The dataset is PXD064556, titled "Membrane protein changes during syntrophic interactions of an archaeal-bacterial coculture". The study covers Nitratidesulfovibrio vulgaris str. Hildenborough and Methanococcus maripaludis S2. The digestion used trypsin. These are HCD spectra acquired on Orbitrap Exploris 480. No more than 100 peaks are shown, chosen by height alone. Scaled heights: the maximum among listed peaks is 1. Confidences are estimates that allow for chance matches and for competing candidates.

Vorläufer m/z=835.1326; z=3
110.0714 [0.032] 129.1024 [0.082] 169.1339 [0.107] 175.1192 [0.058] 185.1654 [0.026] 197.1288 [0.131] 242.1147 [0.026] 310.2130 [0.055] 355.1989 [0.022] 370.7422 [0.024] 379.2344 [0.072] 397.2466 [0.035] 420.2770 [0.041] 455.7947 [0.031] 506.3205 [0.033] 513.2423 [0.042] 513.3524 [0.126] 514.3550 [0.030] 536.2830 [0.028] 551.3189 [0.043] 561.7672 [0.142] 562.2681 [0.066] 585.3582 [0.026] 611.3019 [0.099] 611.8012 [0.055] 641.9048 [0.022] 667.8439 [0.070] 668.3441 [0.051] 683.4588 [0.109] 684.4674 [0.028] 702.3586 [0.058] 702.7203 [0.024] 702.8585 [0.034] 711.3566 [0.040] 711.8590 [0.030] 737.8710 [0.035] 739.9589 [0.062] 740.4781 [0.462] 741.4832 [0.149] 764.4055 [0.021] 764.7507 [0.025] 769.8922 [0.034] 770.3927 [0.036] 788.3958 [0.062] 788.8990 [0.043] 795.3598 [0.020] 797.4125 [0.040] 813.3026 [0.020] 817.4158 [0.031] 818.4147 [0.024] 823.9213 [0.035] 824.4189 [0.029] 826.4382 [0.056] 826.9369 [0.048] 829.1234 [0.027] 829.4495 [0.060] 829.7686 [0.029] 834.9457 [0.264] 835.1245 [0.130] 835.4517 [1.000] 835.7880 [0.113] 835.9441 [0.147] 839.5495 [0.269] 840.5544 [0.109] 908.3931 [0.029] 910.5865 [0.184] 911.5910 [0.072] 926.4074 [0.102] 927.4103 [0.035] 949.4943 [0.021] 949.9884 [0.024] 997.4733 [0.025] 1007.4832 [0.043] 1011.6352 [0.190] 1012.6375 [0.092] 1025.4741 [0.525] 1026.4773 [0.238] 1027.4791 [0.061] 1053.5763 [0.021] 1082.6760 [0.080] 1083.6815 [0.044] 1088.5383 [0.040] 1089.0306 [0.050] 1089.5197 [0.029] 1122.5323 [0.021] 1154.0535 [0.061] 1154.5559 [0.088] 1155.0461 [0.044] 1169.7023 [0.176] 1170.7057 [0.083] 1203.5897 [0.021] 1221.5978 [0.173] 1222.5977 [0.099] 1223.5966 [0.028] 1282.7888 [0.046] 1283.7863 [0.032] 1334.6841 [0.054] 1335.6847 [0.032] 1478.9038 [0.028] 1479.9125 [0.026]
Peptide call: IVGEHGDSMVPVISATAVGGIPIKR
Reliability: 0.99
Competing matches: nothing close
Modifications: none
Calculated monoisotopic mass: 2502.3628 Da
Precursor mass error: +5.2 ppm
Intensity explained: 67%
Protein: Malate dehydrogenase (mdh, Q6LZI3)
Organism: Methanococcus maripaludis
Precursor neutral mass: 2502.376 Da
Order not shown by the fragments: I1-H5, G6-S8, G20-I21, P22-K24
Labelled peaks: 110.07 is H immonium; 169.13 is int. VP-CO; 175.12 is y1; 185.17 is a2; 197.13 is int. VP; 310.21 is int. PVI; 370.74 is y7 2+; 397.25 is int. PVIS; 420.28 is y8 2+; 455.79 is y9 2+; 506.32 is y10 2+; 513.24 is b10 2+; 513.35 is y4; 514.36 is y4 M+1; 536.28 is b5; 561.77 is b11 2+; 562.27 is b11 2+ M+1; 585.36 is y12 2+; 611.30 is b12 2+; 611.80 is b12 2+ M+1; 641.90 is y13 2+; 667.84 is b13 2+; 668.34 is b13 2+ M+1; 683.46 is y6; 684.47 is y6 M+1; 702.36 is b14-H2O 2+; 702.86 is b14-H2O 2+ M+1; 711.36 is b14 2+; 711.86 is b14 2+ M+1; 737.87 is b15-H2O 2+; 739.96 is y15 2+; 740.48 is y7; 741.48 is y7 M+1; 788.40 is b16-H2O 2+; 788.90 is b16-H2O 2+ M+1; 795.36 is b8; 823.92 is b17-H2O 2+; 824.42 is b17-H2O 2+ M+1; 829.12 is prec-H2O 3+; 829.45 is prec-NH3 3+; 839.55 is y8; 840.55 is y8 M+1; 908.39 is b9-H2O; 910.59 is y9; 911.59 is y9 M+1; 926.41 is b9; 927.41 is b9 M+1; 1011.64 is y10; 1012.64 is y10 M+1; 1025.47 is b10; 1026.48 is b10 M+1; 1027.48 is b10 M+2; 1082.68 is y11; 1083.68 is y11 M+1; 1122.53 is b11; 1169.70 is y12; 1170.71 is y12 M+1; 1203.59 is b12-H2O; 1221.60 is b12; 1222.60 is b12 M+1; 1223.60 is b12 M+2; 1282.79 is y13; 1283.79 is y13 M+1; 1334.68 is b13; 1335.68 is b13 M+1; 1478.90 is y15; 1479.91 is y15 M+1